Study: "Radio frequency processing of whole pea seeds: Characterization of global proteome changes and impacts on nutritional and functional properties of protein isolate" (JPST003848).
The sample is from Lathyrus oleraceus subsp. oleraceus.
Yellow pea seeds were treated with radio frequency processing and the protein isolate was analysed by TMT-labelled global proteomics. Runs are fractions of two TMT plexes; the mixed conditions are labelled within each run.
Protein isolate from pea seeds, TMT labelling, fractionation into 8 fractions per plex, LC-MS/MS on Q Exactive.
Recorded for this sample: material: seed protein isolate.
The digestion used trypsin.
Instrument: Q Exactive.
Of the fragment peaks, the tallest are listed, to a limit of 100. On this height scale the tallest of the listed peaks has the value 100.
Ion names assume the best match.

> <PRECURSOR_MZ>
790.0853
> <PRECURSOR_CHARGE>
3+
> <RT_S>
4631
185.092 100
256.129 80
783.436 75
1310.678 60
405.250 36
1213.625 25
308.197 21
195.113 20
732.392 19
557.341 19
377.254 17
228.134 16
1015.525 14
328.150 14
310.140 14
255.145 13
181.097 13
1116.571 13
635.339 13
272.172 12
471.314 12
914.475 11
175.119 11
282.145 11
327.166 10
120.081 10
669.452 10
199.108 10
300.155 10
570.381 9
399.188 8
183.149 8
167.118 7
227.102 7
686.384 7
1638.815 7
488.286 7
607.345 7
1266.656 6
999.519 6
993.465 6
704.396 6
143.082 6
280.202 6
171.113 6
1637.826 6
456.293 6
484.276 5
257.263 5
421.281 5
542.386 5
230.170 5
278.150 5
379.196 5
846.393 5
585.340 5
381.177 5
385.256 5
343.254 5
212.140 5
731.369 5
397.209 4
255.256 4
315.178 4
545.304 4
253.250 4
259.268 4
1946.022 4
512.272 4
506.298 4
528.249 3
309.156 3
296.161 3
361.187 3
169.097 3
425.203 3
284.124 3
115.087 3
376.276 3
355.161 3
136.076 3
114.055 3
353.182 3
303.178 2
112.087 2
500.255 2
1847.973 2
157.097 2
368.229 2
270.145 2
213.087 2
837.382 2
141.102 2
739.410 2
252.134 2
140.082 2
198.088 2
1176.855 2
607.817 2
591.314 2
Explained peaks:
175.119 y1
272.172 y2
385.256 y3
456.293 y4
557.341 y5
686.384 y6
783.436 y7
914.475 y8
1015.525 y9
1116.571 y10
1213.625 y11
1310.678 y12
1637.826 y15
1847.973 y17
114.055 b1
185.092 b2
256.129 b3
327.166 b4
255.145 y2-NH3
368.229 y3-NH3
309.156 b4-H2O
157.097 a2
228.134 a3
115.087 AA-CO internal
141.102 AP-CO internal
143.082 AA internal
167.118 PP-CO internal
169.097 AP internal
171.113 PT-CO internal
181.097 PT-H2O internal
195.113 PP internal
199.108 PT internal
227.102 EP internal
278.150 PPT-H2O internal
282.145 PTT-H2O internal
296.161 PPT internal
300.155 PTT internal
308.197 PPL internal
310.140 PTE-H2O internal
328.150 PTE internal
397.209 PPTT internal
399.188 PETA internal
405.250 PPPL internal
425.203 PTEP internal
506.298 PPLPT internal
512.272 PETAL internal
528.249 PPTTM internal
635.339 PPLPTE internal
112.087 imm(R-NH3)
1638.815 y15 isotope
ID: [Acetyl]-AAAAPPPLPTEPPTTMPETALPR - probable
Modifications: acetylation on the N-terminus | Calculated monoisotopic mass: 2367.2144 Da | Mass error: +8.3 ppm | Matched intensity: 74% | Cleavages seen: 18 of 22 | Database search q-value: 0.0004 | Source protein: N-acetyltransferase domain-containing protein (KIW84_062917, A0A9D4W7K5) | Measured neutral mass: 2367.234 Da | Residues the ladder does not order: P7-L8, P9-E11